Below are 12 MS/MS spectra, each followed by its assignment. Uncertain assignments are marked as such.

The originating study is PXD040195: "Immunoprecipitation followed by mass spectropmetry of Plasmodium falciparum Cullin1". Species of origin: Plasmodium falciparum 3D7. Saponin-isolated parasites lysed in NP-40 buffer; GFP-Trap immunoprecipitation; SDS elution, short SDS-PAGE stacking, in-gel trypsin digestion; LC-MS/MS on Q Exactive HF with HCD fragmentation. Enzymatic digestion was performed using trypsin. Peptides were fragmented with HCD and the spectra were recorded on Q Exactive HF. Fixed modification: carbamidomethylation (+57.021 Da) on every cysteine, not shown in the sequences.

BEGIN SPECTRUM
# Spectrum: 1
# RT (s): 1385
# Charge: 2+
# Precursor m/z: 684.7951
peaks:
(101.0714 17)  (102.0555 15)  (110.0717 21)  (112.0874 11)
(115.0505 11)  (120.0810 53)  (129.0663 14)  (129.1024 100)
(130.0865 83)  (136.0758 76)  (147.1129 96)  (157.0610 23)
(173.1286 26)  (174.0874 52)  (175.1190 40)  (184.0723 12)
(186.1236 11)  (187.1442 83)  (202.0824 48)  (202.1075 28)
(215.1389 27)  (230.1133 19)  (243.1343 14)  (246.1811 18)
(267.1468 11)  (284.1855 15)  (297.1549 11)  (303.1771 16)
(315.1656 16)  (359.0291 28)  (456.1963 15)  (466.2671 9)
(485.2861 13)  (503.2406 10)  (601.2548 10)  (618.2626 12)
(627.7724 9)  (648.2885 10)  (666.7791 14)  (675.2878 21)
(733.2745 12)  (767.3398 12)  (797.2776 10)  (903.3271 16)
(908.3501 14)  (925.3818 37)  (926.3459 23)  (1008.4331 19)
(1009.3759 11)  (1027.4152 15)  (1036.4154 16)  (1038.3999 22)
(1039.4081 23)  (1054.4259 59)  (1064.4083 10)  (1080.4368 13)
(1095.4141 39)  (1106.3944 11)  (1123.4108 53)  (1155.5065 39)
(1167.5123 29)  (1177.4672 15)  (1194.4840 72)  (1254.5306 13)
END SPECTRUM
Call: NSLENYCYGVK, carrying a sodium ion in place of a proton (+21.982 Da) at an undetermined site
Posterior probability: 90%
Other candidates: none
Observed mass: 1367.576 Da
Matched peaks:
y1: 147.11
y2: 246.18
y4: 466.27
y8: 1054.43
y9: 1167.51
y10++: 627.77
b2: 202.08
b3: 315.17
b7: 903.33
b9: 1123.41
y1-H2O: 129.10
y1-NH3: 130.09
y8-H2O: 1036.42
b2-H2O: 184.07
b3-H2O: 297.15
b9-NH3: 1106.39
a2: 174.09
a9: 1095.41
immonium Y: 136.08

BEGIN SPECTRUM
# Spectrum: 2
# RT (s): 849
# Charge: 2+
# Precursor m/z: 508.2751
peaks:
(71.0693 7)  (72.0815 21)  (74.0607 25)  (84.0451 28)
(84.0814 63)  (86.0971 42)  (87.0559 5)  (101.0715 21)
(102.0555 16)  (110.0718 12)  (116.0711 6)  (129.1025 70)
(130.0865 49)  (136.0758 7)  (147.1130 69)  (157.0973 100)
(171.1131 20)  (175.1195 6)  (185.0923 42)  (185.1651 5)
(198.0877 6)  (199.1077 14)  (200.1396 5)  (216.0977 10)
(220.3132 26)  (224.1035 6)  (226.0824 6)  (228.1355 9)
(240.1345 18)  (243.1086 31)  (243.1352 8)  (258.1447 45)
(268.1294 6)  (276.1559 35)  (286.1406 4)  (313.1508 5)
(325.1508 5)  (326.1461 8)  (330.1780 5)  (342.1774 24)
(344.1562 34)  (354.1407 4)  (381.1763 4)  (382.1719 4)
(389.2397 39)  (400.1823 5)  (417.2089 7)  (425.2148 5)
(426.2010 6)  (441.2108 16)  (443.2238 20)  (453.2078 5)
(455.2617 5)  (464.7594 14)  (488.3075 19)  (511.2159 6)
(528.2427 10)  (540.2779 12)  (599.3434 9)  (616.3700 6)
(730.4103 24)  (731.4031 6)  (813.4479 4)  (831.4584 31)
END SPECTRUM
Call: SPTNQVIEK
Posterior probability: 99%
Other candidates: none
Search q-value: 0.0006
Organism: Plasmodium falciparum
Observed mass: 1014.536 Da
Matched peaks:
y1: 147.11
y2: 276.16
y3: 389.24
y4: 488.31
y5: 616.37
y6: 730.41
y7: 831.46
y8++: 464.76
b2: 185.09
b3: 286.14
b4: 400.18
b5: 528.24
y1-H2O: 129.10
y1-NH3: 130.09
y5-NH3: 599.34
y7-H2O: 813.45
b3-H2O: 268.13
b4-H2O: 382.17
b5-NH3: 511.22
a2: 157.10
a3: 258.14
PT-CO internal: 171.11
TN-H2O internal: 198.09
PT internal: 199.11
QV-CO internal: 200.14
TN internal: 216.10
QV internal: 228.14
NQ internal: 243.11
IE internal: 243.14
PTN internal: 313.15
TNQ-H2O internal: 326.15
NQV internal: 342.18
TNQ internal: 344.16
PTNQ internal: 441.21
TNQV internal: 443.22
NQVI internal: 455.26
PTNQV internal: 540.28
immonium V: 72.08
immonium T: 74.06
immonium E-H2O: 84.05
immonium K-NH3: 84.08
immonium L/I: 86.10
immonium N: 87.06
immonium Q: 101.07
immonium E: 102.06

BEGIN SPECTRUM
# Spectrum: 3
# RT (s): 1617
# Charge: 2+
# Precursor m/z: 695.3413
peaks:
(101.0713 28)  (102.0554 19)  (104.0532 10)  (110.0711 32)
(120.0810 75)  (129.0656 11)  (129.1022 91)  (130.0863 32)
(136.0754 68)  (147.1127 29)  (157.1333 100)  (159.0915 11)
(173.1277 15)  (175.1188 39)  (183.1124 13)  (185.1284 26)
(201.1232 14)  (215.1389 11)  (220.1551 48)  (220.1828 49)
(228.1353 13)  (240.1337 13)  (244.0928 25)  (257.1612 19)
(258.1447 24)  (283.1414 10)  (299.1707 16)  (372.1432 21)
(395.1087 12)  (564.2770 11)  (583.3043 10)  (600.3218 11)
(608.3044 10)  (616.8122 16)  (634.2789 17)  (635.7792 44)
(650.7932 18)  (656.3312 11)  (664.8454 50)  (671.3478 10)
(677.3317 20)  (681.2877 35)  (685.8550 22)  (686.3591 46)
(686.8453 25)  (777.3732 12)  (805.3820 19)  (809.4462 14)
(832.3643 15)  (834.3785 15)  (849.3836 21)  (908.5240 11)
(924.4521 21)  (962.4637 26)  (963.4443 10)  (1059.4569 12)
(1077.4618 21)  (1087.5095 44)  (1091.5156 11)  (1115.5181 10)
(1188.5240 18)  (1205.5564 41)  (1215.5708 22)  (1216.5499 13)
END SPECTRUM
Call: no peptide assigned
Observed mass: 1388.668 Da

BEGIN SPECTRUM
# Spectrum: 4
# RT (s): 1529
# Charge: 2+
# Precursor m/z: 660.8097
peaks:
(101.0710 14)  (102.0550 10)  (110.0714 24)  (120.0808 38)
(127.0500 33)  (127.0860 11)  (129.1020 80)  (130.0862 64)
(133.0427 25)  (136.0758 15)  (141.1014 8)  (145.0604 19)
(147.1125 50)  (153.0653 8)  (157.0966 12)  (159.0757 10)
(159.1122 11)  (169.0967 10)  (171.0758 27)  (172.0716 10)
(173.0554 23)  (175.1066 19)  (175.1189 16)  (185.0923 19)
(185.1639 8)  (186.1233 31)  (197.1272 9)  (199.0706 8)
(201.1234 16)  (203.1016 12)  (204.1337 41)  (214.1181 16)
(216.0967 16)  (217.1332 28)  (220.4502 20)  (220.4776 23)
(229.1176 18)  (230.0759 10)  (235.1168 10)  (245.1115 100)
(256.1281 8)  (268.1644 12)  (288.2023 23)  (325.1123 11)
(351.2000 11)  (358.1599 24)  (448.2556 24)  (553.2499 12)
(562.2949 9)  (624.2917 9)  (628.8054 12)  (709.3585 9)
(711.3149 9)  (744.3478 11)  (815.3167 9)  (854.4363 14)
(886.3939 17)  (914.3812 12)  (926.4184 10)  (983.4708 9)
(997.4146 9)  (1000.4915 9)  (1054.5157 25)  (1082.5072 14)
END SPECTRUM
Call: TTAENEFVM[+15.9949]LK and a sodium ion in place of a proton (+21.982 Da), position not fixed by the fragments
Posterior probability: 40%
Other candidates: another sequence or form [60%]
Observed mass: 1319.605 Da
Matched peaks:
y1: 147.11
b2: 203.10
b7: 815.32
b8: 914.38
y1-H2O: 129.10
y1-NH3: 130.09
y9-CH4SO: 1054.52
b2-H2O: 185.09
b3-H2O: 256.13
a2: 175.11
a8: 886.39
immonium E: 102.06
immonium F: 120.08

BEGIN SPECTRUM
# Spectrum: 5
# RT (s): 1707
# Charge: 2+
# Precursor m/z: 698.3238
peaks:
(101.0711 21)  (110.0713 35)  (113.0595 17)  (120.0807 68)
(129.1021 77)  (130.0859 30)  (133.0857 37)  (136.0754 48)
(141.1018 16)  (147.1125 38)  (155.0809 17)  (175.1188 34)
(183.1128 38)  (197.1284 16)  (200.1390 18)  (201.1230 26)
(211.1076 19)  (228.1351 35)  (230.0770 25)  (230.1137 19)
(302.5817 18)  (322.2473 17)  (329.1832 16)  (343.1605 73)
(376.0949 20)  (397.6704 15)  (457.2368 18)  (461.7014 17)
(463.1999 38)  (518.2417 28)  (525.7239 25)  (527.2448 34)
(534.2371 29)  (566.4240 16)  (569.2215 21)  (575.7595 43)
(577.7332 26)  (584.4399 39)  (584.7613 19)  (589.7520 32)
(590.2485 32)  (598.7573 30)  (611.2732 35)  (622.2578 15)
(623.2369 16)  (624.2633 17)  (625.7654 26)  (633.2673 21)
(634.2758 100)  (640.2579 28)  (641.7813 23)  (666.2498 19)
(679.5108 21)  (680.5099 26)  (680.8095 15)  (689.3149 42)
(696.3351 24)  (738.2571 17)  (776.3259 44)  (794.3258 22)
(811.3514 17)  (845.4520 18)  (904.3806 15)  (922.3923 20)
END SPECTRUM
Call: LNDLEDALQQAK with a calcium ion in place of two protons (+37.947 Da) (unlocalised)
Posterior probability: 90%
Other candidates: none
Organism: Homo sapiens
Observed mass: 1394.633 Da
Matched peaks:
y1: 147.11
y9++: 527.24
y10++: 584.76
y11++: 641.78
b2: 228.14
b3: 343.16
b5: 623.24
b6: 738.26
b8: 922.39
y1-H2O: 129.10
y1-NH3: 130.09
y2-NH3: 201.12
y3-NH3: 329.18
y4-NH3: 457.24
y8-H2O++: 461.70
y9-H2O++: 518.24
y10-H2O++: 575.76
y11-NH3++: 633.27
b2-NH3: 211.11
b8-H2O: 904.38
a2: 200.14
precursor-H2O++: 689.31
immonium Q: 101.07

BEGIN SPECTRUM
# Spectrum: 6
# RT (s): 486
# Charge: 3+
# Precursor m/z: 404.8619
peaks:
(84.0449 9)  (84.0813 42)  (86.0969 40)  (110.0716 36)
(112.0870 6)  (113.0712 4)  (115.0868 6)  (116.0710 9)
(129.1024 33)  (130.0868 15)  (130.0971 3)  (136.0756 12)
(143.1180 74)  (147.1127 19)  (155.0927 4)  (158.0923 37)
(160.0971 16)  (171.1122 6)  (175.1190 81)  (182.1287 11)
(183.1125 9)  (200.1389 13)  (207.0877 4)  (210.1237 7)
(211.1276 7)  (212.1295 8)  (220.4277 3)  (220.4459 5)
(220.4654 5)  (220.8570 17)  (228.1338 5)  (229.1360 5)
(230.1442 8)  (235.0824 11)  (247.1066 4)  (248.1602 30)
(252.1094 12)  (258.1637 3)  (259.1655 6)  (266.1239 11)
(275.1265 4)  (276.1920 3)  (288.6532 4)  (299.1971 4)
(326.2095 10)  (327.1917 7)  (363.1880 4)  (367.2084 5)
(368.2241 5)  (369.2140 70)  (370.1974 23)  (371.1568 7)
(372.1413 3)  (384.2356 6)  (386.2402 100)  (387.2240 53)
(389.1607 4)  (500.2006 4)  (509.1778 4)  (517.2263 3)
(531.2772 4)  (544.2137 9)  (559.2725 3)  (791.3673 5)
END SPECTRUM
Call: GINHHQYDTK
Posterior probability: 85%
Other candidates: another sequence or form [15%]
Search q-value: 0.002
Organism: Plasmodium falciparum
Observed mass: 1211.564 Da
Matched peaks:
y1: 147.11
y2: 248.16
y3: 363.19
y6: 791.37
b2: 171.11
b5: 559.27
y1-H2O: 129.10
y1-NH3: 130.09
y2-NH3++: 116.07
a2: 143.12
a5: 531.28
NHHQ internal: 517.23
HQYD internal: 544.21
immonium Q-NH3: 84.04
immonium K-NH3: 84.08
immonium L/I: 86.10
immonium H: 110.07
immonium Y: 136.08

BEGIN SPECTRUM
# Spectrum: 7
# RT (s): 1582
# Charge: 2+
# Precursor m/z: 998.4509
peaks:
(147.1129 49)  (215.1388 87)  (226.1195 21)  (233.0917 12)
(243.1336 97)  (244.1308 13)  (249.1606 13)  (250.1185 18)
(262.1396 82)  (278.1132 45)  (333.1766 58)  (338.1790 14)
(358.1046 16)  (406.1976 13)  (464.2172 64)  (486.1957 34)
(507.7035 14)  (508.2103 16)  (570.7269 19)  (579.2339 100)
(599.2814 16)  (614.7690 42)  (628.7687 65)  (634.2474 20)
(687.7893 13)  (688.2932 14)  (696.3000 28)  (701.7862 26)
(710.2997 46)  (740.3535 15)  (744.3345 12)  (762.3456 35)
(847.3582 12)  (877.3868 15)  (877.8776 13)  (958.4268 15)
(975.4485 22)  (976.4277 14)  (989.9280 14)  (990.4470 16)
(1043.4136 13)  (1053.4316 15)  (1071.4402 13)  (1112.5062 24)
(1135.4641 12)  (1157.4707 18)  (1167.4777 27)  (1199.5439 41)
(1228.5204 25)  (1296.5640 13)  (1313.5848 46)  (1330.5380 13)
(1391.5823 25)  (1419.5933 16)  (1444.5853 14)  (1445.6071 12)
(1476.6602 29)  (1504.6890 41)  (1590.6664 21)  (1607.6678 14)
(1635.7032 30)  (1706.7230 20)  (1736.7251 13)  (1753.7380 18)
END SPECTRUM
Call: no confident match
Observed mass: 1994.887 Da

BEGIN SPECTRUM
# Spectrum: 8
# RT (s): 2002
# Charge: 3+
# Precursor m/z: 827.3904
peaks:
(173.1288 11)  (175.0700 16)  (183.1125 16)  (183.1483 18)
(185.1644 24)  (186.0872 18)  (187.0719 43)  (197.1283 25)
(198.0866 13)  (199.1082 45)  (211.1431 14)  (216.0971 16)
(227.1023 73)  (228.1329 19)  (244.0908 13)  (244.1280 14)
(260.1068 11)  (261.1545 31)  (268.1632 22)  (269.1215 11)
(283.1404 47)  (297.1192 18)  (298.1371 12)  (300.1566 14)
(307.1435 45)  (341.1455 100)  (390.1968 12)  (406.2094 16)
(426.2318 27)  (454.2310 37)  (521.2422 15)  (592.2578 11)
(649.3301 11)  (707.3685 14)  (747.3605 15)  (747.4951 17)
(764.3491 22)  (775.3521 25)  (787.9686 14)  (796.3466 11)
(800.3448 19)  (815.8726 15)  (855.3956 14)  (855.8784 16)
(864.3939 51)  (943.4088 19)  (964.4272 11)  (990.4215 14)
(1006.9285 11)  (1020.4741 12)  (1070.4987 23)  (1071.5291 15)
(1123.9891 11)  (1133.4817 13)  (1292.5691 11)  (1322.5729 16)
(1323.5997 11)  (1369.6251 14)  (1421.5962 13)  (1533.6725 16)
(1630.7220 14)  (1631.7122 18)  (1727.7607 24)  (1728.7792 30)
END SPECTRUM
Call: DAIPENLPPLTADFAEDKDVCK, carrying a sodium ion in place of a proton (+21.982 Da) at an undetermined site
Posterior probability: 90%
Other candidates: none
Organism: Bos taurus
Observed mass: 2479.149 Da
Matched peaks:
y2: 307.14
y3: 406.21
y4: 521.24
y5: 649.33
y6: 764.35
y9: 1133.48
y13: 1533.67
y14: 1630.72
y14++: 815.87
y15: 1727.76
y15++: 864.39
b2: 187.07
b3: 300.16
y15-H2O++: 855.40
y15-NH3++: 855.88
PEN internal: 341.15
y14 M+1: 1631.71

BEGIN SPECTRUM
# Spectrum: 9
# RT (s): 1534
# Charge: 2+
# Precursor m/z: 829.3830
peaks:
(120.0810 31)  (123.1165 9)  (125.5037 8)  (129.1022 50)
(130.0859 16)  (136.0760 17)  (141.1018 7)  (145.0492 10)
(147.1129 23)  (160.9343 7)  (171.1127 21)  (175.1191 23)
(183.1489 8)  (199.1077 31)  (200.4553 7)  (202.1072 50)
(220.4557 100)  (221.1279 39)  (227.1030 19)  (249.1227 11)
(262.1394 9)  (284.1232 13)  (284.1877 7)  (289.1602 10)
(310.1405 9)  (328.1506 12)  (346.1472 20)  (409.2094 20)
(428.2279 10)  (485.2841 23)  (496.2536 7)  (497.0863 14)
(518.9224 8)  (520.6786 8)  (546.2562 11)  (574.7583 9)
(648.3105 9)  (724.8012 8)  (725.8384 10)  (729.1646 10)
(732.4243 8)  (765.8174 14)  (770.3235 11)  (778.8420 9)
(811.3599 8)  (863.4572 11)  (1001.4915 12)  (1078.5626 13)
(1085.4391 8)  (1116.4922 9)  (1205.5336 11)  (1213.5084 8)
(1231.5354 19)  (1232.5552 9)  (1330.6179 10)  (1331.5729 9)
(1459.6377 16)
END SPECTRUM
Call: TPEVDDEALEKFDK with a sodium ion in place of a proton (+21.982 Da) (unlocalised)
Posterior probability: 90%
Other candidates: none
Organism: Bos taurus
Observed mass: 1656.751 Da
Matched peaks:
y1: 147.11
y2: 262.14
y3: 409.21
y8: 1001.49
y10: 1231.54
y11: 1330.62
b2: 199.11
b3: 328.15
y1-H2O: 129.10
y1-NH3: 130.09
b3-H2O: 310.14
a2: 171.11
immonium F: 120.08

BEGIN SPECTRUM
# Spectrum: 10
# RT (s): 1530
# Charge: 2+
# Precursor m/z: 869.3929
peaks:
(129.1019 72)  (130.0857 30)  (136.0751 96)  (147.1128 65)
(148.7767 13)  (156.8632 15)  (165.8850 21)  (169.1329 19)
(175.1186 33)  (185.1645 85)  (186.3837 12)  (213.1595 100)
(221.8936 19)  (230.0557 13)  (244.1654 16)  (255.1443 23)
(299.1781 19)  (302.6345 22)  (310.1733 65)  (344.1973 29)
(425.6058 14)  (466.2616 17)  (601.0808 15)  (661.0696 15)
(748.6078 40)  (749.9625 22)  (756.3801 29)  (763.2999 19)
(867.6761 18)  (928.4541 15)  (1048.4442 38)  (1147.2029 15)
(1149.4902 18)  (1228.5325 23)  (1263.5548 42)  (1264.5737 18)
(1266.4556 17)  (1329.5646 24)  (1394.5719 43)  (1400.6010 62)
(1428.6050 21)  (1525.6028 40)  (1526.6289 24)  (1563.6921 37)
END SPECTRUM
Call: VLMMNTGAEASETAYK, carrying a sodium ion in place of a proton (+21.982 Da) at an undetermined site
Posterior probability: 40%
Other candidates: another sequence or form [60%]
Observed mass: 1736.771 Da
Matched peaks:
y1: 147.11
y2: 310.17
y10: 1048.44
y11: 1149.49
y12: 1263.55
y13: 1394.57
y14: 1525.60
y14++: 763.30
b2: 213.16
b3: 344.20
b14: 1428.61
y1-H2O: 129.10
y1-NH3: 130.09
a2: 185.16
a14: 1400.60
immonium Y: 136.08

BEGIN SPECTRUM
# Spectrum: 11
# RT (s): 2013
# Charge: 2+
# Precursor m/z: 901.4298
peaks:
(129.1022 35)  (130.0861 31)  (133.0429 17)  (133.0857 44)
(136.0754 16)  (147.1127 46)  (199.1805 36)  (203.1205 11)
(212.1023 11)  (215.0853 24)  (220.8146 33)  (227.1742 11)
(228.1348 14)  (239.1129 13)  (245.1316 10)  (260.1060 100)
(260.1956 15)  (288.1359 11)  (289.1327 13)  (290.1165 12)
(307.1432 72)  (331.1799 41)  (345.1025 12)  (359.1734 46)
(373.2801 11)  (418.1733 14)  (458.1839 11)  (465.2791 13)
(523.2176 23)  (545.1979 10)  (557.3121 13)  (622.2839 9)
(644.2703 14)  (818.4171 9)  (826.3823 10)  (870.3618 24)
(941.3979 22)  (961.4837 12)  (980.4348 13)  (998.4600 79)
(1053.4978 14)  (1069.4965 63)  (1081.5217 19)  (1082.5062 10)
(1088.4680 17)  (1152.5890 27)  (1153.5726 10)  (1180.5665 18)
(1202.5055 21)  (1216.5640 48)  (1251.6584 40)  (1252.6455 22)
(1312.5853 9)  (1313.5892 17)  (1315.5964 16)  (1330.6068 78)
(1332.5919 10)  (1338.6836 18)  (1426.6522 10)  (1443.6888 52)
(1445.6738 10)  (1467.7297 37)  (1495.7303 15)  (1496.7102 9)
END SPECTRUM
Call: not identified
Observed mass: 1800.845 Da

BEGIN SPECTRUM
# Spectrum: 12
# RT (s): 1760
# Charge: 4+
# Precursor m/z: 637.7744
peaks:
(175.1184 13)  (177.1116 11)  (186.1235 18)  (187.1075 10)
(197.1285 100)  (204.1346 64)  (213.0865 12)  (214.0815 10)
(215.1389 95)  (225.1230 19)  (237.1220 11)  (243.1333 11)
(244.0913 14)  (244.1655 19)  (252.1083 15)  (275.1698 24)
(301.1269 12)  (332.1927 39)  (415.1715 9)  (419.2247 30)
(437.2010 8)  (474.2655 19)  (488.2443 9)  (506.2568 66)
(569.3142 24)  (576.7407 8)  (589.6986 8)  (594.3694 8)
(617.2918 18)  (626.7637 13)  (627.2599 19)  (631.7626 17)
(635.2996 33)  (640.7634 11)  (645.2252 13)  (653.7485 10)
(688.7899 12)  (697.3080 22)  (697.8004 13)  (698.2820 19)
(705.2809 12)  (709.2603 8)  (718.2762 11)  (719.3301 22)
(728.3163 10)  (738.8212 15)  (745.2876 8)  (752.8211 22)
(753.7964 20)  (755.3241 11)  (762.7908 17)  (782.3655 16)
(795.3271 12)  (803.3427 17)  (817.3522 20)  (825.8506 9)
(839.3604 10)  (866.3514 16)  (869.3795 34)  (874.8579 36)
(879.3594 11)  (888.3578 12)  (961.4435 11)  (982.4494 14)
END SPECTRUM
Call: EIETYHNLLEGGQEDFESSGAGK, carrying a calcium ion in place of two protons (+37.947 Da) at an undetermined site
Posterior probability: 90%
Other candidates: none
Organism: Homo sapiens
Observed mass: 2547.068 Da
Matched peaks:
y2: 204.13
y3: 275.17
y4: 332.19
y5: 419.22
y6: 506.26
y7: 635.30
y8: 782.37
y13++: 653.75
y14++: 718.28
b2: 243.13
y2-H2O: 186.12
y2-NH3: 187.11
y6-H2O: 488.24
y7-H2O: 617.29
y13-NH3++: 645.23
y14-H2O++: 709.26
y17-H2O++: 879.36
b2-H2O: 225.12
b7-H2O: 869.38
b8-H2O: 982.45
b14-H2O++: 817.35
b15-H2O++: 874.86
a2: 215.14
EGG internal: 244.09
HN internal: 252.11
YH internal: 301.13
YHN internal: 415.17